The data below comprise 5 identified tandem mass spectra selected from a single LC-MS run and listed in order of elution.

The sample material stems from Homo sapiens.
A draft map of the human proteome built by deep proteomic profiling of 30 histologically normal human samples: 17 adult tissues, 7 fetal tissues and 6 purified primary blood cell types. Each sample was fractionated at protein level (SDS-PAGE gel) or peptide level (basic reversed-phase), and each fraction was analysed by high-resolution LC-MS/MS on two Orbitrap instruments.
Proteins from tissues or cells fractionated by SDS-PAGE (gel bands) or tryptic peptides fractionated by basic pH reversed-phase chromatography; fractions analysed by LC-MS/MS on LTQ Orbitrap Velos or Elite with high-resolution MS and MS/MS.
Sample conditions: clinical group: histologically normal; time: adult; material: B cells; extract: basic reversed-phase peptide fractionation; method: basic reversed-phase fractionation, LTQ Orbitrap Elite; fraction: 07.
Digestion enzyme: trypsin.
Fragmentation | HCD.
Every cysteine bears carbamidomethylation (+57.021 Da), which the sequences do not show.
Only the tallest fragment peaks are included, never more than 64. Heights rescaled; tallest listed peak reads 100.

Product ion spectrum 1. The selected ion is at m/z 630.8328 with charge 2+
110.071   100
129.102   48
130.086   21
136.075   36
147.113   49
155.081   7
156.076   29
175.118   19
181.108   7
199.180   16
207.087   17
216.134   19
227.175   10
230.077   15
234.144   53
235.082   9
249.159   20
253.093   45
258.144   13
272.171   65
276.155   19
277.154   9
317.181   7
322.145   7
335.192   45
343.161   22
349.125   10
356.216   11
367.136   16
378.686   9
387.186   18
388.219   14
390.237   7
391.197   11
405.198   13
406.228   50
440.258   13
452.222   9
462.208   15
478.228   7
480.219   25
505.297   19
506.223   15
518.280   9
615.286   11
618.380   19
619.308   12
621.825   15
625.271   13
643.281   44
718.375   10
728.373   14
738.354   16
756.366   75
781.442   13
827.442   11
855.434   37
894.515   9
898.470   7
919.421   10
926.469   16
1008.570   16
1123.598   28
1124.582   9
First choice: HN(deam)NLYLVATSK
Confidence: 0.99
Mass error: +0.0 ppm
Fragment ions:
| m/z | ion |
|---|---|
| 147.113 | y1 |
| 234.144 | y2 |
| 335.192 | y3 |
| 406.228 | y4 |
| 505.297 | y5 |
| 618.380 | y6 |
| 781.442 | y7 |
| 1008.570 | y9 |
| 1123.598 | y10 |
| 253.093 | b2 |
| 367.136 | b3 |
| 480.219 | b4 |
| 643.281 | b5 |
| 322.145 | b5^2 |
| 756.366 | b6 |
| 378.686 | b6^2 |
| 855.434 | b7 |
| 926.469 | b8 |
| 129.102 | y1-H2O |
| 130.086 | y1-NH3 |
| 216.134 | y2-H2O |
| 317.181 | y3-H2O |
| 388.219 | y4-H2O |
| 235.082 | b2-H2O |
| 349.125 | b3-H2O |
| 462.208 | b4-H2O |
| 625.271 | b5-H2O |
| 738.354 | b6-H2O |
| 452.222 | a4 |
| 615.286 | a5 |
| 728.373 | a6 |
| 827.442 | a7 |
| 898.470 | a8 |
| 621.825 | prec-H2O^2 |
| 230.077 | N(deam)N internal |
| 249.159 | LY-CO internal |
| 277.154 | LY internal |
| 343.161 | N(deam)NL internal |
| 390.237 | LYL internal |
| 391.197 | NLY internal |
| 506.223 | N(deam)NLY internal |
| 110.071 | immonium H |
| 136.075 | immonium Y |

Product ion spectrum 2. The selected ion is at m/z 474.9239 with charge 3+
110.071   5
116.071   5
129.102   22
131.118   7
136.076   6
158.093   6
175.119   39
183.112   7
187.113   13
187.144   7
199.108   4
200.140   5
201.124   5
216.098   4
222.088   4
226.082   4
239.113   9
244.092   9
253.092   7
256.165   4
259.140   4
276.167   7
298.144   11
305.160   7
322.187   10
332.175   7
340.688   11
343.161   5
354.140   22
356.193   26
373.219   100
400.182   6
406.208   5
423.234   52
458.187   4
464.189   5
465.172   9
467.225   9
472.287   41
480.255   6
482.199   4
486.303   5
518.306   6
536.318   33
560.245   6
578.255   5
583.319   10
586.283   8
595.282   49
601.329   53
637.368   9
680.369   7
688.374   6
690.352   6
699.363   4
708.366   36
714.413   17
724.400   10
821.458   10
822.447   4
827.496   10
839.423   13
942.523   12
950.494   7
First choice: LQTHDIIEVPTR selected as M+1
Confidence: 0.90
Fragment ions:
| m/z | ion |
|---|---|
| 175.119 | y1 |
| 276.167 | y2 |
| 373.219 | y3 |
| 187.113 | y3^2 |
| 472.287 | y4 |
| 601.329 | y5 |
| 714.413 | y6 |
| 827.496 | y7 |
| 942.523 | y8 |
| 480.255 | b4 |
| 595.282 | b5 |
| 298.144 | b5^2 |
| 708.366 | b6 |
| 950.494 | b8 |
| 158.093 | y1-NH3 |
| 259.140 | y2-NH3 |
| 356.193 | y3-NH3 |
| 583.319 | y5-H2O |
| 578.255 | b5-NH3 |
| 690.352 | b6-H2O |
| 680.369 | a6 |
| 199.108 | PT internal |
| 239.113 | TH internal |
| 253.092 | HD internal |
| 354.140 | THD internal |
| 467.225 | THDI internal |
| 482.199 | QTHD internal |
| 110.071 | immonium H |

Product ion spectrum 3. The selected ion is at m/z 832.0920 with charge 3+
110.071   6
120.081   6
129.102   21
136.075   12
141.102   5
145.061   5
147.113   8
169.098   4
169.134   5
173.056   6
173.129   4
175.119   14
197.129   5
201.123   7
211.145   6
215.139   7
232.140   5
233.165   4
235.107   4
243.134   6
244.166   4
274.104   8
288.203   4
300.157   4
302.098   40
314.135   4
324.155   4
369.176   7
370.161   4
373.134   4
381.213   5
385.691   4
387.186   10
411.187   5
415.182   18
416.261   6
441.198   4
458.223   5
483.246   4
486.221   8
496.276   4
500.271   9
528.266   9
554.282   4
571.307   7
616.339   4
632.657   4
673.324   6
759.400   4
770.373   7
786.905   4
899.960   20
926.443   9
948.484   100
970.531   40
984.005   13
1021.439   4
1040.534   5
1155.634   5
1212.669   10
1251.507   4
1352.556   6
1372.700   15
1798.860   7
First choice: N(deam)GEILAPPESLCGGKPSGIAELQR
Confidence: 0.99
Mass error: +0.3 ppm
Fragment ions:
| m/z | ion |
|---|---|
| 175.119 | y1 |
| 416.261 | y3 |
| 616.339 | y5 |
| 970.531 | y9 |
| 1212.669 | y12 |
| 1372.700 | y13 |
| 786.905 | y15^2 |
| 899.960 | y17^2 |
| 948.484 | y18^2 |
| 984.005 | y19^2 |
| 173.056 | b2 |
| 302.098 | b3 |
| 415.182 | b4 |
| 528.266 | b5 |
| 300.157 | y5-NH3^2 |
| 145.061 | a2 |
| 274.104 | a3 |
| 387.186 | a4 |
| 500.271 | a5 |
| 141.102 | AP-CO internal |
| 169.098 | AP internal |
| 173.129 | SL-CO internal |
| 201.123 | SL internal |
| 215.139 | EI-CO internal |
| 243.134 | EI internal |
| 314.135 | PES internal |
| 324.155 | PPE internal |
| 411.187 | PPES internal |

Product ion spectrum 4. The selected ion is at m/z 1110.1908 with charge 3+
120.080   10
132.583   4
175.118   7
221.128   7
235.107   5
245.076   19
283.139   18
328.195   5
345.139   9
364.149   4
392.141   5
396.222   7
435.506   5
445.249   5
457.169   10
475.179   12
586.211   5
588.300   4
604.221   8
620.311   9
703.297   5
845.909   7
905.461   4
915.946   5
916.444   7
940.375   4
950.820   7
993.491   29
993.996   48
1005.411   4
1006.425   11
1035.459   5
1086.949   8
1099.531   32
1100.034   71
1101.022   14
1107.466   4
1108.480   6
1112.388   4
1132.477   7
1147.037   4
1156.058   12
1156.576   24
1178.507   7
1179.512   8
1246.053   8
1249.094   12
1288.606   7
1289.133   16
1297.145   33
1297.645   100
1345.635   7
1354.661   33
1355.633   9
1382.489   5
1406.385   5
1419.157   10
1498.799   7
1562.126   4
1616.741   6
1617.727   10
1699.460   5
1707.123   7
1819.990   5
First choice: EDFTENPGQLPN(deam)GVGRPVLEATPCEASWTR
Confidence: 0.90
Mass error: +1.2 ppm
Fragment ions:
| m/z | ion |
|---|---|
| 175.118 | y1 |
| 620.311 | y5 |
| 1006.425 | y8 |
| 1107.466 | y9 |
| 1178.507 | y10 |
| 1616.741 | y14 |
| 993.491 | y18^2 |
| 1099.531 | y20^2 |
| 1156.058 | y21^2 |
| 1297.145 | y24^2 |
| 245.076 | b2 |
| 392.141 | b3 |
| 1288.606 | y24-NH3^2 |
| 1345.635 | y25-NH3^2 |
| 475.179 | b4-H2O |
| 604.221 | b5-H2O |
| 364.149 | a3 |
| 283.139 | PGQ internal |
| 345.139 | TEN internal |
| 396.222 | PGQL internal |
| 120.080 | immonium F |
| 993.996 | y18^2 M+1 |
| 1100.034 | y20^2 M+1 |
| 1179.512 | y10 M+1 |
| 1297.645 | y24^2 M+1 |

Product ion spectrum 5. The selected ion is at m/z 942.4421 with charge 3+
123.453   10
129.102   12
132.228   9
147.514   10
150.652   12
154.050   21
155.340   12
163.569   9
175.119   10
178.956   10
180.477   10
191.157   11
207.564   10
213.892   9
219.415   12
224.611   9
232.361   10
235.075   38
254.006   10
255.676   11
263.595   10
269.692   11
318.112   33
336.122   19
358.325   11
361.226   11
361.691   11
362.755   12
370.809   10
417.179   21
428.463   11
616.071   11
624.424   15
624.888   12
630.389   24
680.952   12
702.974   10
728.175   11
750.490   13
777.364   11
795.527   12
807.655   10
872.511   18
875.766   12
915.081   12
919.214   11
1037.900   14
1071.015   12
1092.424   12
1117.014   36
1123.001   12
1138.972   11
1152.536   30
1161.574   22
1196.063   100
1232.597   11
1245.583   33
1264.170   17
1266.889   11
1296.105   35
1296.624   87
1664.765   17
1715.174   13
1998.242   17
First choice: SM(ox)TVSAATRPGEEMEACEELALALSR
Confidence: 0.90
Mass error: +0.1 ppm
Fragment ions:
| m/z | ion |
|---|---|
| 175.119 | y1 |
| 630.389 | y6 |
| 872.511 | y8 |
| 1161.574 | y10 |
| 1232.597 | y11 |
| 1117.014 | y20^2 |
| 1152.536 | y21^2 |
| 1196.063 | y22^2 |
| 1245.583 | y23^2 |
| 1296.105 | y24^2 |
| 235.075 | b2 |
| 336.122 | b3 |
| 318.112 | b3-H2O |
| 417.179 | b4-H2O |